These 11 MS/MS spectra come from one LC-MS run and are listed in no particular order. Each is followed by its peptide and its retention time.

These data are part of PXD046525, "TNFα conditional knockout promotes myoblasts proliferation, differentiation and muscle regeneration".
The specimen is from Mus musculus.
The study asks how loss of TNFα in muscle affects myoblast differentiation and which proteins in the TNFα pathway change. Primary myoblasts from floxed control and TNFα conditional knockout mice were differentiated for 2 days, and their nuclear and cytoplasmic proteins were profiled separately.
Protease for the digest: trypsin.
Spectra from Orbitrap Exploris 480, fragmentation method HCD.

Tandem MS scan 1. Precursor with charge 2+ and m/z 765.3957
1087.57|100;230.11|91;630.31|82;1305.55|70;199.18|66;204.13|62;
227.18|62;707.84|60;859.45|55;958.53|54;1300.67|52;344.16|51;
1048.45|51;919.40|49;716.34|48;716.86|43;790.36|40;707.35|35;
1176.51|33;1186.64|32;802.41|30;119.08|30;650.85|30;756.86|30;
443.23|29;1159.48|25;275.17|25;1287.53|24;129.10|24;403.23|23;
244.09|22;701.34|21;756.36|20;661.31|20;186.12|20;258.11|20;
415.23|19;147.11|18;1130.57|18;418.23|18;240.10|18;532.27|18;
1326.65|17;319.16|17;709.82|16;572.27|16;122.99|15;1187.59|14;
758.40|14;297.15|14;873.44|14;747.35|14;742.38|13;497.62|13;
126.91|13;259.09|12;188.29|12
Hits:
1. TQNVEVTKPDVDGK (confidence 99%)
Fragment annotation: y1-H2O 129.10, y1 147.11, y2-H2O 186.12, y2 204.13, b2 230.11, y3 319.16, b3 344.16, y4 418.23, b4 443.23, b5 572.27, y6 630.31, y12(2+) 650.85, y7 758.40, y8 859.45, y9 958.53, y10 1087.57, y11 1186.64, y12 1300.67, b12 1326.65
Probable second peptide in the scan: ILEQEEEEEQAGK (2+, m/z 766.36): b2 227.18, y3 275.17, y4 403.23, y5 532.27, y6 661.31, y7 790.36, y8 919.40, y9 1048.45, y11 1305.55
tR = 14.8 min

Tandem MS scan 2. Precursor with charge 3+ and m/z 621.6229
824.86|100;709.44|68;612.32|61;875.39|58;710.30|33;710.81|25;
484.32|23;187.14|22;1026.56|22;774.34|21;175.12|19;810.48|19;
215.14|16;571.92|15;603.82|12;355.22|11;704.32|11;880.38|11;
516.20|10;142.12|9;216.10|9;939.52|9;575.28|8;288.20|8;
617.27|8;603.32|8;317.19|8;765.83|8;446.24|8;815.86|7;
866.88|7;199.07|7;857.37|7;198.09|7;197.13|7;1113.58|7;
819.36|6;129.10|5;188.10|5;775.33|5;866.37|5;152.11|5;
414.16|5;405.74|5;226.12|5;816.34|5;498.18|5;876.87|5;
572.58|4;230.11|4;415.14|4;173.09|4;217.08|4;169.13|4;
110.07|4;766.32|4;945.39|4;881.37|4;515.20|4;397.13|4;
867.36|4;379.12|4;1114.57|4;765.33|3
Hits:
1. LTTQWREEDEEEAAR (confidence 99%)
Fragment annotation: y1 175.12, a2 187.14, b2-H2O 197.13, b2 215.14, TQ internal 230.11, y3 317.19, y4 446.24, y5 575.28, b5-H2O 612.32, y10(2+) 617.27, y6 704.32, b12-NH3(2+) 765.33, y12-NH3(2+) 765.83, y12(2+) 774.34, y13-H2O(2+) 815.86, y13-NH3(2+) 816.34, y7 819.36, y13(2+) 824.86, y14-NH3(2+) 866.88, y14(2+) 875.39
Probable second peptide in the scan: QSSETPQPVLR (2+, m/z 621.33): b2 216.10, y2 288.20, y4 484.32, y6 709.44, y7 810.48, y8 939.52, y9 1026.56
tR = 20.7 min

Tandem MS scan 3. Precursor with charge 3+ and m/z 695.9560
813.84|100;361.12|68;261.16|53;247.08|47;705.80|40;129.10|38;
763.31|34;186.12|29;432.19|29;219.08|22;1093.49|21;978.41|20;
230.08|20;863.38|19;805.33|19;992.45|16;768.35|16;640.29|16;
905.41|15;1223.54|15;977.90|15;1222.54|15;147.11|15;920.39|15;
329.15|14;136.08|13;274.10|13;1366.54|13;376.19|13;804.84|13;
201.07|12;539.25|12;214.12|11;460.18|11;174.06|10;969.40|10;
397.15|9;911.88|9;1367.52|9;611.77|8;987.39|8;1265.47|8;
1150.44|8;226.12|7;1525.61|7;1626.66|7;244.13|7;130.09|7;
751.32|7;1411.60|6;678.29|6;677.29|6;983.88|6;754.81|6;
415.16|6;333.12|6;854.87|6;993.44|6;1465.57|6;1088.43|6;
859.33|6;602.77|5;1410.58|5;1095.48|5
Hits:
1. MDNVTDGMETSHQTYDNK (confidence 99%)
Fragment annotation: y1-H2O 129.10, y1-NH3 130.09, immonium Y 136.08, y1 147.11, NV-CO internal 186.12, NV internal 214.12, a2 219.08, DN internal 230.08, y2-NH3 244.13, b2 247.08, y2 261.16, TDG internal 274.10, DNV internal 329.15, a3 333.12, b3 361.12, y3 376.19, a4 432.19, b4 460.18, y4 539.25, y10-H2O(2+) 602.77, y10(2+) 611.77, y5 640.29, y11(2+) 677.29, y12(2+) 705.80, y6-NH3 751.32, y13-NH3(2+) 754.81, y13(2+) 763.31, y6 768.35, y14-H2O(2+) 804.84, y14-NH3(2+) 805.33, y14(2+) 813.84, y15-NH3(2+) 854.87, y15(2+) 863.38, y7 905.41, y16-NH3(2+) 911.88, y16(2+) 920.39, y17-NH3(2+) 969.40, y17(2+) 977.90, y17(2+) isotope 978.41, y8 992.45, y9 1093.49, y10 1222.54, y10 isotope 1223.54, y12 1410.58, y12 isotope 1411.60, y13 1525.61, y14 1626.66
tR = 19.2 min

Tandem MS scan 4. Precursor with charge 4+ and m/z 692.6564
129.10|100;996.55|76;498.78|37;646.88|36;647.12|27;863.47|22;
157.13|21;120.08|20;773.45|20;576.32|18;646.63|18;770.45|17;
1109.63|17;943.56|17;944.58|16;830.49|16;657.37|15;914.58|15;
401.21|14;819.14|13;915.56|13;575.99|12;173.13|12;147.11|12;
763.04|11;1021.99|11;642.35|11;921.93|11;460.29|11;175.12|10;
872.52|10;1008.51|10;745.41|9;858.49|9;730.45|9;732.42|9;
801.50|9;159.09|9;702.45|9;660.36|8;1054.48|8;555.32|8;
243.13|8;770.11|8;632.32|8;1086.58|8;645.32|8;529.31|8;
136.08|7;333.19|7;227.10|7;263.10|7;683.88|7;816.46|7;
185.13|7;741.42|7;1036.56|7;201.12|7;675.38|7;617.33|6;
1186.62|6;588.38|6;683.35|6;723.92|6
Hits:
1. AIKFLEVIKPFC(+57.02)VILPEIQKPER (confidence 99%)
Fragment annotation: immonium F 120.08, a2 157.13, y1 175.12, b2 185.13, PE internal 227.10, LE internal 243.13, y3 401.21, b4 460.29, y8(2+) 498.78, y4 529.31, y9(2+) 555.32, y14(3+) 575.99, y14(3+) isotope 576.32, y21(4+) 646.63, y21(4+) isotope 646.88, y21(4+) 2nd isotope 647.12, y5 657.37, b12(2+) 723.92, y18(3+) 732.42, y12(2+) 741.42, y19(3+) 770.11, y6 770.45, b13(2+) 773.45, b7 801.50, y20(3+) 819.14, y14(2+) 863.47, b8 914.58, y8 996.55, y9 1109.63
tR = 83.7 min

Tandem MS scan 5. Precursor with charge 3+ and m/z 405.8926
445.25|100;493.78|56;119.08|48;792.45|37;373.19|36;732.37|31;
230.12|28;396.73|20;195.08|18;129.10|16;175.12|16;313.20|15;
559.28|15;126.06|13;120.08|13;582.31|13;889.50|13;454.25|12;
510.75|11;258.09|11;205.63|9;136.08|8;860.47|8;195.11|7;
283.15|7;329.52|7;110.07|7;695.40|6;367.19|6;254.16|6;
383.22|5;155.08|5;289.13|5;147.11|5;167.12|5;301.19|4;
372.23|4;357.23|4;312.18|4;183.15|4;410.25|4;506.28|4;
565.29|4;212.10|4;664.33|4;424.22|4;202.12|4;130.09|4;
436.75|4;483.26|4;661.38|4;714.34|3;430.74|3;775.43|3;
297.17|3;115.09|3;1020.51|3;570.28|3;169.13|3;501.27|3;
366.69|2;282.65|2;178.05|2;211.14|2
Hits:
1. TQPPPLQAAHR (confidence 99%)
Fragment annotation: immonium H 110.07, PP-CO internal 167.12, y1 175.12, PL-CO internal 183.15, PP internal 195.11, a2 202.12, PL internal 211.14, b2-H2O 212.10, b2 230.12, y5-NH3(2+) 283.15, y8(3+) 297.17, y2 312.18, y9(3+) 329.52, y3 383.22, y7(2+) 396.73, b4 424.22, y8-NH3(2+) 436.75, y8(2+) 445.25, y4 454.25, y9(2+) 493.78, y5-NH3 565.29, y5 582.31, y6 695.40, y7-NH3 775.43, y7 792.45, y8 889.50
tR = 13.1 min

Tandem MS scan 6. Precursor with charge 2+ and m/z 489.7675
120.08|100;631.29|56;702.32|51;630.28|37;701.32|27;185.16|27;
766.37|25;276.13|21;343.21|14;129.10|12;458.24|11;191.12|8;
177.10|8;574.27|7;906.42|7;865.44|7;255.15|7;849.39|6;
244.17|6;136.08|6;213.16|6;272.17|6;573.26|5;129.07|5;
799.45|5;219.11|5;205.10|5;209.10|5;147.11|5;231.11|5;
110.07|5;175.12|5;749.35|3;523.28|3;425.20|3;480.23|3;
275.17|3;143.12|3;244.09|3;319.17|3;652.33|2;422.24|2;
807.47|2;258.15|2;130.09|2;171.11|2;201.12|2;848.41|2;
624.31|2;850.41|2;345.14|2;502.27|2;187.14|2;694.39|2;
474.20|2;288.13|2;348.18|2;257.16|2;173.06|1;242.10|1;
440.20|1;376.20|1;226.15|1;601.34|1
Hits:
1. LVNETFQK (confidence 99%)
Fragment annotation: immonium F 120.08, y1-H2O 129.10, y1-NH3 130.09, y1 147.11, a2 185.16, b2 213.16, y2-H2O 257.16, y2-NH3 258.15, y2 275.17, NET internal 345.14, y3 422.24, y4 523.28, y5 652.33, y6-NH3 749.35, y6 766.37, y7-NH3 848.41, y7 865.44
tR = 17.8 min

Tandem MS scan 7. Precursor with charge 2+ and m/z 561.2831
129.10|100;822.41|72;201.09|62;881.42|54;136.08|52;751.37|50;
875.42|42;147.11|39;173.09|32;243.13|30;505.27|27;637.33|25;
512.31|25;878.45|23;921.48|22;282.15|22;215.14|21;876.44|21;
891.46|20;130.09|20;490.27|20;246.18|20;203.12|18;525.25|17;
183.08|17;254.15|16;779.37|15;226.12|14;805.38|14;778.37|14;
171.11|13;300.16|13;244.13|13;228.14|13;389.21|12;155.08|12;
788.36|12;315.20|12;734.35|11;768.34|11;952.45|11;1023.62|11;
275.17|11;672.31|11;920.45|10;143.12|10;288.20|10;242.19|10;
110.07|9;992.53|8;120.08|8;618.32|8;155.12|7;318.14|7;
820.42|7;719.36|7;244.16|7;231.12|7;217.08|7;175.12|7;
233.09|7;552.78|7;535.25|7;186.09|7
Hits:
1. EAVANFTNQK (confidence 99%)
Fragment annotation: immonium F 120.08, y1-H2O 129.10, y1-NH3 130.09, y1 147.11, a2 173.09, b2-H2O 183.08, b2 201.09, y2 275.17, b3-H2O 282.15, b3 300.16, y3 389.21, y4 490.27, y5 637.33, y6-NH3 734.35, y6 751.37, y7-NH3 805.38, y7 822.41, y8 921.48, y9 992.53
tR = 17.7 min

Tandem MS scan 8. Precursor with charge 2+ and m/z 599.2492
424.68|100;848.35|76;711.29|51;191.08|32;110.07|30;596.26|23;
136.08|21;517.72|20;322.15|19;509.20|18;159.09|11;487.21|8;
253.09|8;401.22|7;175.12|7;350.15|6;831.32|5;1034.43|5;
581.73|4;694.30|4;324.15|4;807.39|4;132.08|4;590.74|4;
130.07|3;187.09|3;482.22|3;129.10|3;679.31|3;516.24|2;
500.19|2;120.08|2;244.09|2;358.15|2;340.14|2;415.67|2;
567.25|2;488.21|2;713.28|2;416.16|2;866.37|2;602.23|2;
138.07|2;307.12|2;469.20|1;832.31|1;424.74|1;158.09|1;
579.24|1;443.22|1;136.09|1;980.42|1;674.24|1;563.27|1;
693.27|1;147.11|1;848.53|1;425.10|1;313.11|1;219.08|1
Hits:
1. YWHDNC(+57.02)FR (confidence 99%)
Fragment annotation: immonium H 110.07, immonium F 120.08, immonium Y 136.08, y1-NH3 158.09, immonium W 159.09, y1 175.12, HD internal 253.09, a2 322.15, WH internal 324.15, b2 350.15, y6-H2O(2+) 415.67, y6-NH3(2+) 416.16, y6(2+) 424.68, b3-H2O 469.20, y3 482.22, b3 487.21, y7-NH3(2+) 509.20, y7(2+) 517.72, y4-NH3 579.24, p-NH3(2+) 590.74, y4 596.26, b4 602.23, y5-H2O 693.27, y5 711.29, y6-NH3 831.32, y6 848.35, y7 1034.43
tR = 19.2 min

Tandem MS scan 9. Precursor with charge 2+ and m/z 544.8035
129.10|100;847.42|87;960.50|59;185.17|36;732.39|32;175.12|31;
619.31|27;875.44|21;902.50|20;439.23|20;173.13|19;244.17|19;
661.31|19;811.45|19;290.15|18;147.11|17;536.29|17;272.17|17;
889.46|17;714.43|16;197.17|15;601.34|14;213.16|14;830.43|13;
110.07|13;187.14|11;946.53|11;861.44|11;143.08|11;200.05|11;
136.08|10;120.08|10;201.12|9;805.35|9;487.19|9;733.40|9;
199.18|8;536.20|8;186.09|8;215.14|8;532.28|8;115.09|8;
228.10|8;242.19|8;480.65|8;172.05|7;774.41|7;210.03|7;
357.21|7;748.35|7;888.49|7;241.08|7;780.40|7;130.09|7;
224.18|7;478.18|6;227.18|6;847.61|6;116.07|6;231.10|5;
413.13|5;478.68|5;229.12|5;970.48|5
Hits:
1. KLDLSLEDR (confidence 99%)
Fragment annotation: y1 175.12, b2-H2O 224.18, b2 242.19, y2 290.15, b3 357.21, y4 532.28, p-NH3(2+) 536.29, y5 619.31, y6 732.39, y7 847.42, y8 960.50
tR = 32.7 min

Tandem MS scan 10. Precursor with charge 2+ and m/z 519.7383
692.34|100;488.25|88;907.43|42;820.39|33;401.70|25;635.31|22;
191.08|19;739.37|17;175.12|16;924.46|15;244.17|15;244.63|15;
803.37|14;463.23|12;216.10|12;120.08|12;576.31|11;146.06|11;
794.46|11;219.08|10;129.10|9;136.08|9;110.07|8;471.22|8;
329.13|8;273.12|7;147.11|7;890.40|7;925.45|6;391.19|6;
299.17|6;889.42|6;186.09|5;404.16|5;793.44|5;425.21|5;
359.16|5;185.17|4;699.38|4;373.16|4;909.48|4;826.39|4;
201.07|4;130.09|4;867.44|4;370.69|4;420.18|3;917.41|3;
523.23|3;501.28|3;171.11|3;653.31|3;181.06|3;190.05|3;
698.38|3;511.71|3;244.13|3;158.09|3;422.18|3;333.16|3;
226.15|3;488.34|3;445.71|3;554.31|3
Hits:
1. MSQGFPSER (confidence 99%)
Fragment annotation: immonium F 120.08, y1-NH3 158.09, y1 175.12, QG internal 186.09, a2 191.08, b2-H2O 201.07, SQ internal 216.10, b2 219.08, y4(2+) 244.63, SQG internal 273.12, b3-H2O 329.13, QGF internal 333.16, y3 391.19, y7-H2O(2+) 401.70, b4 404.16, SQGF internal 420.18, y8-NH3(2+) 445.71, y4-NH3 471.22, y4 488.25, y5 635.31, y6 692.34, y7-NH3 803.37, y7 820.39, y8-H2O 889.42, y8-NH3 890.40, y8 907.43
tR = 16.8 min

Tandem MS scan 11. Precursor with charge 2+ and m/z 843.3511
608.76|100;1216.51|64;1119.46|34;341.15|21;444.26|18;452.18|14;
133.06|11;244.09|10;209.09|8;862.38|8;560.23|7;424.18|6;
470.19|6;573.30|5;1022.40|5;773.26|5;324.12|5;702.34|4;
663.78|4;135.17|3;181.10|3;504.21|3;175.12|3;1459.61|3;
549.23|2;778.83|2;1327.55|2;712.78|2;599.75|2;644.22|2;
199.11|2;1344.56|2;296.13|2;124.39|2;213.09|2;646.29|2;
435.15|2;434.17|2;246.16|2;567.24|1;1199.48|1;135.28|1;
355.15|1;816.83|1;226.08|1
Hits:
1. EPDQPPC(+57.02)C(+57.02)EEPTAR (confidence 99%)
Fragment annotation: y1 175.12, a2 199.11, b2-H2O 209.09, PD internal 213.09, DQ internal 244.09, y2 246.16, b3-H2O 324.12, PDQ internal 341.15, PPC(+57.02) internal 355.15, y4 444.26, b4-H2O 452.18, b4 470.19, b5-H2O 549.23, y9(2+) 560.23, b5 567.24, y5 573.30, y10-H2O(2+) 599.75, y10(2+) 608.76, PPC(+57.02)C(+57.02)E internal 644.22, b6-H2O 646.29, y11-H2O(2+) 663.78, y6 702.34, PPC(+57.02)C(+57.02)EE internal 773.26, y13(2+) 778.83, y7 862.38, y8 1022.40, y9 1119.46, y10-NH3 1199.48, y10 1216.51, y11-NH3 1327.55, y11 1344.56, y12 1459.61
tR = 13.6 min